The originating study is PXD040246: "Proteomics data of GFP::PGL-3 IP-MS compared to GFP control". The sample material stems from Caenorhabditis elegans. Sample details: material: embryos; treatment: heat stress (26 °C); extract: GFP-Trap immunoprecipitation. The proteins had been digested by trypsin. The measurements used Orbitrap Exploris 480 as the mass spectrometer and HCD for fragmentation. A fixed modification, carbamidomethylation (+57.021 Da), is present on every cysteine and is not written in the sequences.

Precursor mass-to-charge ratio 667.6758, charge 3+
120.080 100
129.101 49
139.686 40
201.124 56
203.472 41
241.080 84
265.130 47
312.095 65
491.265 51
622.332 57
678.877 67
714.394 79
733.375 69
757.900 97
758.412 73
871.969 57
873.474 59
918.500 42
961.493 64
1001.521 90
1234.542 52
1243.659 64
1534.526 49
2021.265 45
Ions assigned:
- y7, 873.474
- y8, 1001.521
- y10, 1243.659
- y10++, 622.332
- y11++, 678.877
- y12++, 714.394
- y13++, 757.900
- y15++, 871.969
- y1-H2O, 129.101
- b2-H2O, 241.080
- internal-IS, 201.124
Candidate peptides: {"EEDISAILEQEEQAIRK": "90%"}
Modifications: none | Molecular formula: C84H141N23O33 | Error: -0.3 ppm | Bond coverage: 7 of 16 | Protein: T-complex protein 1 subunit gamma (cct-3, Q9N4J8) | Taxon: Caenorhabditis elegans | Order not shown by the fragments: D3-I4, L8-E9, E11-K17